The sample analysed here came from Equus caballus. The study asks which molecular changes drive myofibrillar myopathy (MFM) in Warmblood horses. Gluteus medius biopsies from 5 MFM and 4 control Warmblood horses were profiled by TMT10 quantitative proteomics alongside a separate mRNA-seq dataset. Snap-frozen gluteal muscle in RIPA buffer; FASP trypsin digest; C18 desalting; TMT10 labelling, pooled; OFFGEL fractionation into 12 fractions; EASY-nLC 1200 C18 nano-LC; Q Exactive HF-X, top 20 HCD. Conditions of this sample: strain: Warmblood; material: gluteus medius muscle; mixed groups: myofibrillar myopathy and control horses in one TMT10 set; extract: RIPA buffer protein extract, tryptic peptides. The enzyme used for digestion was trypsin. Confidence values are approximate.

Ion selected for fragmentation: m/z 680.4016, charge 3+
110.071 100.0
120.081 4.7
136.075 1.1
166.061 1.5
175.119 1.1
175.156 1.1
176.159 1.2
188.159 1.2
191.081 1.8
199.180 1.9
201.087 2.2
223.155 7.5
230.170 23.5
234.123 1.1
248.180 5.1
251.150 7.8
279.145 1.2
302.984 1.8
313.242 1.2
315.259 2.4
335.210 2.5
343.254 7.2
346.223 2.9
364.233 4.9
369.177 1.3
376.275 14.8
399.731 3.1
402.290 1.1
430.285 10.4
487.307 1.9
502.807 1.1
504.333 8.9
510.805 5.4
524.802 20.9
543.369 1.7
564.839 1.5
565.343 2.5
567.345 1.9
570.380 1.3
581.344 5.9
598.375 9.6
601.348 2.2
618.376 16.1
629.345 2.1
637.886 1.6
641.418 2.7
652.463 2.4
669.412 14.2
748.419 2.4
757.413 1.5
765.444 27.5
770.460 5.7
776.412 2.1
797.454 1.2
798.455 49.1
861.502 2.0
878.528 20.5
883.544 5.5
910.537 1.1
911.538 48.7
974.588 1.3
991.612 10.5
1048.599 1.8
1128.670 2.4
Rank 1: (+229.16)-LSPAAELHLIFNQK(+229.16)
Reliability: high, 99%
Other possibilities: n/a
Chemical formula: C89[13C]8H157N21[15N]2O24
Error: -7.4 ppm
Explained intensity: 89%
Backbone bonds with an ion: 12 of 13
Source protein: Myomesin-3 (MYOM3, F6S5A5)
Position in protein: 974-987
Organism: Equus caballus
Precursor neutral mass: 2038.183 Da
Order taken from the database: P3-A4
Fragment matches: y1 376.275, y2 504.333, y3 618.376, y4 765.444, y5 878.528, y6 991.612, y7 1128.670, y7²⁺ 564.839, b1 343.254, b2 430.285, b4 598.375, b5 669.412, b6 798.455, b7 911.538, b8 1048.599, b8²⁺ 524.802, b9²⁺ 581.344, b10²⁺ 637.886, y2-NH3 487.307, y3-NH3 601.348, y4-NH3 748.419, y5-NH3 861.502, y6-NH3 974.588, a1 315.259, a2 402.290, a4 570.380, a5 641.418, a6 770.460, a7 883.544, int AE 201.087, int LH-CO 223.155, int LH 251.150, int LHL 364.233, int PAAE 369.177, immonium H 110.071, immonium F 120.081, whole tag 230.170